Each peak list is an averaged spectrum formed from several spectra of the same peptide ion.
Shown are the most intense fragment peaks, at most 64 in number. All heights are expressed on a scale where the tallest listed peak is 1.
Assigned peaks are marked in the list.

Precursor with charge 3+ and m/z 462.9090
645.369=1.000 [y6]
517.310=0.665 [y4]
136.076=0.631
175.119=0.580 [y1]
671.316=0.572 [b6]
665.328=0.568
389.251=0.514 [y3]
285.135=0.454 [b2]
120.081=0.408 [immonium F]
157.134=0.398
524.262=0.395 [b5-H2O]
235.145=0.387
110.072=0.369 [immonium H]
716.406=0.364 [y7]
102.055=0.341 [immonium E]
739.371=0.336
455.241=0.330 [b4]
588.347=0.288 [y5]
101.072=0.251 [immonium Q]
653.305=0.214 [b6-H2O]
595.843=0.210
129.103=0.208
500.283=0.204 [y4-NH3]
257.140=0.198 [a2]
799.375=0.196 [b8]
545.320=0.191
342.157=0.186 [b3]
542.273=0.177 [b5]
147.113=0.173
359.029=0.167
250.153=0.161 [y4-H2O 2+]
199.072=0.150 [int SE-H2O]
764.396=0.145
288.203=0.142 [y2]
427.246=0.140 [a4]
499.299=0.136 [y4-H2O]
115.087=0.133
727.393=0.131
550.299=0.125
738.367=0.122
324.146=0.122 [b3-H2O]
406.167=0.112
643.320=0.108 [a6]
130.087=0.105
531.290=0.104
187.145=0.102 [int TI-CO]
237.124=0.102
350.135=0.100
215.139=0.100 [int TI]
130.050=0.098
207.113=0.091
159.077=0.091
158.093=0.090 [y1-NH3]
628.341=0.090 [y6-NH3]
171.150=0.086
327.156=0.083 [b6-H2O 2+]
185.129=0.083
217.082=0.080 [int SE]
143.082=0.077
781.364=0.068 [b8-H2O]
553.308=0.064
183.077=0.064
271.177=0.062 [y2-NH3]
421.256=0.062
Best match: HFGLSEAGAQTIR [firm, 99%]
Calculated mass: 1385.7052 Da
Matched intensity: 64%

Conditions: The origin of the sample is Escherichia coli. The technique used to fragment the peptides was HCD.